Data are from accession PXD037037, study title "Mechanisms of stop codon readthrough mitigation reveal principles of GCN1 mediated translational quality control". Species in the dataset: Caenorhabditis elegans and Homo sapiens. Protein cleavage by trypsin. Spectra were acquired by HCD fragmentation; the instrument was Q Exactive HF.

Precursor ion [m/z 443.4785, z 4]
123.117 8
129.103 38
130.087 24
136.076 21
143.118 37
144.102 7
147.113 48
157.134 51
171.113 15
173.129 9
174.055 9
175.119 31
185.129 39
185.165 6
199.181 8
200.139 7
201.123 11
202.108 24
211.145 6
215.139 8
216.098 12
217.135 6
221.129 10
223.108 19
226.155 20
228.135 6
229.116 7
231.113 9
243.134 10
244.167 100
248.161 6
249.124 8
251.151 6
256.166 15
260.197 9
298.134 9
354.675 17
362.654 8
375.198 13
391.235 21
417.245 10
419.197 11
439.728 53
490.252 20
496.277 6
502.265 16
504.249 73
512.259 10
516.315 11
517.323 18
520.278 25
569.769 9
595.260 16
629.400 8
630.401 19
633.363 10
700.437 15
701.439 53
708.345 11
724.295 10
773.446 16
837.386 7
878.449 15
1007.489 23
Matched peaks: y1 +K at 147.113, y2 +P at 244.167, y3 +F at 391.235, y4 +E at 520.278, y5 +I at 633.363, b2 +GI at 171.113, b8 at 878.449, b8²⁺ at 439.728, b9 +E at 1007.489, b9²⁺ at 504.249, b10²⁺ +M at 569.769, y1-H2O at 129.103, y1-NH3 at 130.087, y2-H2O at 226.155, y4-H2O at 502.265, a2 at 143.118
Likeliest peptide: GIIHRDADEMIEFPK
Confidence in the match: 0.99
Could also be: none
Mods: none; Precursor error: +4.4 ppm; Bonds covered: 8 of 14; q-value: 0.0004; Protein match: Downstream Of DAF-16 (Regulated by DAF-16) (dod-23, Q20615)
Likely also present: ALALVIER [z=2] - y1 at 175.119, b2 at 185.129, b3 at 256.166, y3 at 417.245, y4 at 516.315, y5 at 629.400, y6 at 700.437